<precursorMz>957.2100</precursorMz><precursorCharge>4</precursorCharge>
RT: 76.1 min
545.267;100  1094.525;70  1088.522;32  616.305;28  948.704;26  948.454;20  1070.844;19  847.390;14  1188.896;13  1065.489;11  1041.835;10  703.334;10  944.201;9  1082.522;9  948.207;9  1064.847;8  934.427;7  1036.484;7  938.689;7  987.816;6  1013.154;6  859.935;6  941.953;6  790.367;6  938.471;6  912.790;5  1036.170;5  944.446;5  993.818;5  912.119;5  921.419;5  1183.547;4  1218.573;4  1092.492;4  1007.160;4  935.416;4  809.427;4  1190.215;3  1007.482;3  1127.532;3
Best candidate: RLGVPHNQLGSQTGATTPSAESLGSEASGTSGSSAPGESR
Assignment confidence: 90%
PTMs: none; Monoisotopic mass: 3824.8161 Da; Intensity explained: 58%; Cleavages seen: 9 of 39; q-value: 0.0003; Taxon: Mus musculus
Peak assignments:
  545.267 y(5)
  616.305 y(6) +A
  703.334 y(7) +S
  790.367 y(8) +S
  847.390 y(9) +G
  934.427 y(10) +S
  1092.492 y(12) +GT
  809.427 b(16)^2
  912.119 b(28)^3
  993.818 b(31)^3 +GTS
  1041.835 b(33)^3 +GS
  1070.844 b(34)^3 +S
  1094.525 b(35)^3 +A
  1188.896 b(38)^3 +PGE

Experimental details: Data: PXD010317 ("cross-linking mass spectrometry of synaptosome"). Sample: Mus musculus. Conditions of this sample: run type: fraction series; strain: C57BL/6; material: hippocampus; extract: synaptosome fraction; treatment: DSSO cross-linking; fraction: SCX fraction 18. Digestion was done with trypsin. The measurements used LTQ Orbitrap Elite as the mass spectrometer and CID for fragmentation.